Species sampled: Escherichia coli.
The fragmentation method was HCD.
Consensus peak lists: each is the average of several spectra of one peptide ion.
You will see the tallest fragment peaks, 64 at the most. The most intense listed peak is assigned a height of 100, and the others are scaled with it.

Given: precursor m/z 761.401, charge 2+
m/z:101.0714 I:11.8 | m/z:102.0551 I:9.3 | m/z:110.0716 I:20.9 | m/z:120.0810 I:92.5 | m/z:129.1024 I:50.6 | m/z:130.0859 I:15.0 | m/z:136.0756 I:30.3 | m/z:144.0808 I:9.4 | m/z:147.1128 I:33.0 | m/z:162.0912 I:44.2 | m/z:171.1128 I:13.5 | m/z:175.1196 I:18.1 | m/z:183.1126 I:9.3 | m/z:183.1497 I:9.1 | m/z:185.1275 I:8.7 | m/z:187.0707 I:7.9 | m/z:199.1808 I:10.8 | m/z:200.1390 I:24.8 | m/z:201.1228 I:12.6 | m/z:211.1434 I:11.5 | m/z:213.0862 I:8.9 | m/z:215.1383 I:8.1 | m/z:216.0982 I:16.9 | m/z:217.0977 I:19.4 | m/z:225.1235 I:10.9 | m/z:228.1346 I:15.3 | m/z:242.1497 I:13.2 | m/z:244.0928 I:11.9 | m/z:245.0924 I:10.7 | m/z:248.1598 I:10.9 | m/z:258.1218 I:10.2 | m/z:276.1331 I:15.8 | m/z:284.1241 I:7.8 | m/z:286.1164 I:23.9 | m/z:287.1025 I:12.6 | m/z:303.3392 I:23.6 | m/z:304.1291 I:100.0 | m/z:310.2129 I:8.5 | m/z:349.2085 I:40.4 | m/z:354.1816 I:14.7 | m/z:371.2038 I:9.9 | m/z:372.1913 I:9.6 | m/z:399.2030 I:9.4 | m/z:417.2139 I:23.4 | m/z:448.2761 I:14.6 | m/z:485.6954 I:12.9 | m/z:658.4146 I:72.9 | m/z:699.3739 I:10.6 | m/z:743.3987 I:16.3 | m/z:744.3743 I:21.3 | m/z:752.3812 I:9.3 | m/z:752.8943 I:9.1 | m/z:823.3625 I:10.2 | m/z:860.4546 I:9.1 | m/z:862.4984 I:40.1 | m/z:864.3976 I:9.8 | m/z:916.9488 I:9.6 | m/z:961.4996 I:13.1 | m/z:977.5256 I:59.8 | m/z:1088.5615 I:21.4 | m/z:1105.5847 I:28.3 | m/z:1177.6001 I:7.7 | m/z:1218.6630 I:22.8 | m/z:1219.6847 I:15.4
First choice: (ac)-FNLQDGFPLVTTK, 0.99
Mods: acetylation on the N-terminus; Molecular formula: C71H108N16O21; Theoretical neutral mass: 1520.7875 Da; Organism: Escherichia coli
Matched peaks: 101.07 = imm. Q, 120.08 = imm. F, 129.10 = y_1-H2O, 130.09 = y_1-NH3, 147.11 = y_1, 162.09 = a_1, 183.11 = internal-VT-H2O, 183.15 = internal-PL-CO, 200.14 = internal-NL-CO, 201.12 = internal-VT, 211.14 = internal-PL, 216.10 = internal-QD-CO, 228.13 = internal-NL, 242.15 = internal-LQ, 244.09 = internal-QD, 248.16 = y_2, 276.13 = a_2, 286.12 = b_2-H2O, 287.10 = b_2-NH3, 304.13 = b_2, 310.21 = internal-PLV, 349.21 = y_3, 399.20 = b_3-H2O, 417.21 = b_3, 448.28 = y_4, 658.41 = y_6, 752.89 = prec-NH3(2+), 862.50 = y_8, 864.40 = b_7, 977.53 = y_9, 1088.56 = y_10-NH3, 1105.58 = y_10, 1218.66 = y_11, 1219.68 = y_11 isotope